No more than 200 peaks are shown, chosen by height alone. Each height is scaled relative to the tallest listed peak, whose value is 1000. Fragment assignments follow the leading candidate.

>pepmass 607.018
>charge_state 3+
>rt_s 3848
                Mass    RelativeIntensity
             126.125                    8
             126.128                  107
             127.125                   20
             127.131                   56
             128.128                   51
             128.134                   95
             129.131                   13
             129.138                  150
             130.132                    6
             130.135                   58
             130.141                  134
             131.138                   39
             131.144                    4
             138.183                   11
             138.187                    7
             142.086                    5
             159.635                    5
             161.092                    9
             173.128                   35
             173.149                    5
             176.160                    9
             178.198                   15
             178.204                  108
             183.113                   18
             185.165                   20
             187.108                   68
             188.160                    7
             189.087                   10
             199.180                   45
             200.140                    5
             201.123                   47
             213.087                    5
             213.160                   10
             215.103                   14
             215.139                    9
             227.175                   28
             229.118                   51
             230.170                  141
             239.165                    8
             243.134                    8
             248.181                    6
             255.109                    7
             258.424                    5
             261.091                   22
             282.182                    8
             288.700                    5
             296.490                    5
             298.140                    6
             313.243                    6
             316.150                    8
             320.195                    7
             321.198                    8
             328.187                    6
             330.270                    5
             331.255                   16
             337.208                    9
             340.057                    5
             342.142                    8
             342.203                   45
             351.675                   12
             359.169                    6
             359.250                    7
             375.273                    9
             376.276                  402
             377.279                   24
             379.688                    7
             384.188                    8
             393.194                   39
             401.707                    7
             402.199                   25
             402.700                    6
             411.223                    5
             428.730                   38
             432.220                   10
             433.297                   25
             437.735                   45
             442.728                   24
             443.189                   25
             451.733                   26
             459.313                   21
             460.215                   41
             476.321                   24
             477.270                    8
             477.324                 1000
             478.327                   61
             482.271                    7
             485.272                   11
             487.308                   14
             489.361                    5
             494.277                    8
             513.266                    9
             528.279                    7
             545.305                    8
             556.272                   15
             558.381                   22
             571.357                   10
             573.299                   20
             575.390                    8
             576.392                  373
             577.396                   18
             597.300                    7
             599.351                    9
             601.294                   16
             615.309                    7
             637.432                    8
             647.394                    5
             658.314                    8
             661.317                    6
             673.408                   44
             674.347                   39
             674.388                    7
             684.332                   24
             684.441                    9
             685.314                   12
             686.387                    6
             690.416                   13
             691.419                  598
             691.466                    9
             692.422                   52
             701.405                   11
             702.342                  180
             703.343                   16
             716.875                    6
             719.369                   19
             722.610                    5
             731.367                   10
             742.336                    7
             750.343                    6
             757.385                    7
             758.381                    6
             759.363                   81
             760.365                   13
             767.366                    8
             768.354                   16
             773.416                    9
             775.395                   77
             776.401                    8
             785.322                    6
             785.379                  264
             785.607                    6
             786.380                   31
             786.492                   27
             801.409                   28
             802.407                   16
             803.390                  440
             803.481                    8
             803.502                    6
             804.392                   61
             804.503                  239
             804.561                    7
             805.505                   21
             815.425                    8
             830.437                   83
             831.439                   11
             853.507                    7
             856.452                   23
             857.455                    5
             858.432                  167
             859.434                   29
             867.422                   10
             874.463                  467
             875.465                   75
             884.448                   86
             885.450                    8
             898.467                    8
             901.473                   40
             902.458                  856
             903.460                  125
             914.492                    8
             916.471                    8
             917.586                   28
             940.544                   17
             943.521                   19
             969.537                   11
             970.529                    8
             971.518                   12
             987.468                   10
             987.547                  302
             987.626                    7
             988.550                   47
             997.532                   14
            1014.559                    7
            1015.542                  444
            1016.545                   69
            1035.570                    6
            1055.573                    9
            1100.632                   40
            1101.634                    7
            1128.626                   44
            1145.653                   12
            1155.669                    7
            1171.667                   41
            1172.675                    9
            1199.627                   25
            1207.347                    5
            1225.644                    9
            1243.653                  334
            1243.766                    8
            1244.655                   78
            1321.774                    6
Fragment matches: 376.276 y_1 | 477.324 y_2 | 239.165 y_2^2 | 576.392 y_3 | 288.700 y_3^2 | 691.419 y_4 | 804.503 y_5 | 917.586 y_6 | 189.087 b_2 | 460.215 b_4 | 573.299 b_5 | 702.342 b_6 | 351.675 b_6^2 | 803.390 b_7 | 402.199 b_7^2 | 902.458 b_8 | 451.733 b_8^2 | 1015.542 b_9 | 1128.626 b_10 | 1243.653 b_11 | 359.250 y_1-NH3 | 459.313 y_2-H2O | 558.381 y_3-H2O | 673.408 y_4-H2O | 674.388 y_4-NH3 | 337.208 y_4-H2O^2 | 786.492 y_5-H2O | 443.189 b_4-NH3 | 556.272 b_5-NH3 | 684.332 b_6-H2O | 685.314 b_6-NH3 | 785.379 b_7-H2O | 393.194 b_7-H2O^2 | 884.448 b_8-H2O | 442.728 b_8-H2O^2 | 997.532 b_9-H2O | 1225.644 b_11-H2O | 161.092 a_2 | 432.220 a_4 | 545.305 a_5 | 674.347 a_6 | 775.395 a_7 | 874.463 a_8 | 987.547 a_9 | 1100.632 a_10 | 173.128 internal TV-CO | 183.113 internal TV-H2O | 185.165 internal VI-CO | 187.108 internal DV-CO | 199.180 internal IL-CO | 201.123 internal TV | 213.160 internal VI | 215.103 internal DV | 215.139 internal LE-CO | 227.175 internal IL | 229.118 internal LD | 243.134 internal LE | 298.140 internal DVT-H2O | 316.150 internal DVT | 328.187 internal LDV | 342.203 internal ILD | 359.169 internal SDR | 230.170 tag ion | 126.125 reporter | 126.128 reporter | 127.125 reporter | 127.131 reporter | 128.128 reporter | 128.134 reporter | 129.131 reporter | 129.138 reporter | 130.132 reporter | 130.135 reporter | 130.141 reporter | 131.138 reporter | 131.144 reporter | 377.279 y_1 M+1 | 402.700 b_7^2 M+1 | 478.327 y_2 M+1 | 577.396 y_3 M+1 | 692.422 y_4 M+1 | 703.343 b_6 M+1 | 776.401 a_7 M+1 | 786.380 b_7-H2O M+1 | 804.392 b_7 M+1 | 805.505 y_5 M+1 | 875.465 a_8 M+1 | 885.450 b_8-H2O M+1 | 903.460 b_8 M+1 | 988.550 a_9 M+1 | 1016.545 b_9 M+1 | 1101.634 a_10 M+1 | 1244.655 b_11 M+1
Rank 1: TSDRLETVILDVTK[+229.1629] [very high, 99%]
Chemical formula: C76[13C]4H140N19[15N]O27
Calculated monoisotopic mass: 1818.0301 Da
Bonds covered: 11 of 13
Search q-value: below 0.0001

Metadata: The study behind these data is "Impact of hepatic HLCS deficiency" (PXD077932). Sample source (organism): Mus musculus. Conditions of this sample: run type: fraction series; material: liver; genotype: Hlcs floxed; time: 24 h fasted; tmt mix: eGFP-injected control and iCre-injected Hlcs liver knockout; fraction: 16. The protease here was trypsin. How were the spectra acquired? On Orbitrap Fusion Lumos, using HCD.